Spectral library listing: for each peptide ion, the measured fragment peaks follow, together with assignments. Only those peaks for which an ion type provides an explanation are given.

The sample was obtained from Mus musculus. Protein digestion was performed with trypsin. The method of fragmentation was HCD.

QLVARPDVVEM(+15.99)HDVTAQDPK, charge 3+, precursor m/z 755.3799
<peaks>
214.154 8.06 "a2"
226.154 12.12 "y2-H2O"
242.150 6.29 "b2"
244.165 100.00 "y2"
416.179 5.16 "internal-TAQD"
505.749 5.26 "y9++"
579.276 4.13 "y10++"
734.046 15.86 "precursor-CH4SO+++"
745.353 5.94 "b13-NH3++"
749.374 4.50 "precursor-H2O+++"
758.404 4.71 "y7"
780.425 11.51 "b7"
794.895 5.77 "b14-NH3++"
803.392 9.70 "b14++"
845.419 5.84 "b15-NH3++"
873.421 13.13 "y8"
880.937 5.16 "b16-NH3++"
953.483 5.16 "b17++"
978.574 6.61 "b9"
1001.967 5.97 "b18-H2O++"
1002.469 10.60 "b18-NH3++"
1010.474 8.29 "y9"
1010.997 19.09 "b18++"
1107.599 9.14 "b10"
1254.630 7.00 "b11"
</peaks>
Certainty: confident

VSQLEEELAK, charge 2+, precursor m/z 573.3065
<peaks>
84.045 23.72 "imm E-H2O"
84.081 40.59 "imm K-NH3"
86.097 100.00 "imm L/I"
101.071 38.66 "imm Q"
102.055 13.80 "imm E"
129.102 80.88 "y1-H2O"
130.086 35.97 "y1-NH3"
147.113 91.31 "y1"
159.113 23.09 "a2"
169.098 11.67 "b2-H2O"
187.107 20.92 "b2"
201.122 11.52 "y2-NH3"
218.150 26.16 "y2"
297.157 13.68 "b3-H2O"
331.234 13.68 "y3"
460.276 9.69 "y4"
471.250 32.62 "y8-H2O++"
589.318 15.63 "y5"
718.361 27.84 "y6"
831.445 34.62 "y7"
959.496 9.58 "y8"
1046.536 17.75 "y9"
</peaks>
Certainty: confident

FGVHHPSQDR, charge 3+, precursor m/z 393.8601
<peaks>
84.045 17.04 "imm Q-NH3"
101.071 9.42 "imm Q"
110.071 63.87 "imm H"
120.081 98.67 "imm F"
158.092 9.82 "y1-NH3"
175.119 100.00 "y1"
438.706 11.53 "y7++"
505.234 14.26 "y4"
516.749 13.11 "y9++"
602.286 50.94 "y5"
739.337 12.64 "y6"
</peaks>
Certainty: confident

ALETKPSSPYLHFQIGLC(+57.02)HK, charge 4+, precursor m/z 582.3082
<peaks>
185.129 26.94 "b2"
286.176 10.38 "a3"
444.204 10.75 "y3"
570.288 11.16 "y9++"
614.305 26.04 "y5"
637.999 9.51 "y16+++"
727.389 16.91 "b7"
756.893 23.56 "y12++"
757.396 27.15 "y12++ 13C"
855.450 11.97 "y7"
883.449 11.86 "y15-H2O++"
883.945 14.01 "y15-NH3++"
892.450 81.12 "y15++"
956.483 100.00 "y16++"
1002.517 25.35 "y8"
1139.571 14.46 "y9"
</peaks>
Certainty: confident